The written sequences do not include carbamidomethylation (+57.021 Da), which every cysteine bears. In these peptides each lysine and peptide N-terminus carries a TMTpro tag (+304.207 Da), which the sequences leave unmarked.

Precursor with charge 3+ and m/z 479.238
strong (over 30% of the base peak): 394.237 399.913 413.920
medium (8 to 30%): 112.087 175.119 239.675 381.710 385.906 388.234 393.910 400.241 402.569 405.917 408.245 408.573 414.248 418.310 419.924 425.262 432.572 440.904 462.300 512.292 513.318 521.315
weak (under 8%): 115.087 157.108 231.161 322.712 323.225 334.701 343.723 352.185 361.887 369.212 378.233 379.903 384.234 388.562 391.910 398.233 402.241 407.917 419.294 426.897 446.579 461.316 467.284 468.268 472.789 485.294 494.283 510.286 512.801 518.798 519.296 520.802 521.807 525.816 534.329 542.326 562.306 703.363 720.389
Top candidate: RRPS[Phospho]RGS[Phospho]R (prob. 0.90)
Modified residues: phosphorylation on S4 and phosphorylation on S7
Bond coverage: 3 of 7
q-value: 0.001
Taxon: Homo sapiens
Neutral mass: 1434.692 Da
Explained peaks:
112.087 imm. R-17
157.108 y1-18
175.119 y1
231.161 b1^2
446.579 prec-98^3
461.316 b1
510.286 b5-18^2
519.296 b5^2

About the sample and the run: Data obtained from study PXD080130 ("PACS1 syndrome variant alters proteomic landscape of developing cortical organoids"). The sample was sourced from Homo sapiens. Experimental condition: material: cortical organoids. Protease for the digest: trypsin. Instrument = Orbitrap Fusion Lumos; fragmentation = HCD.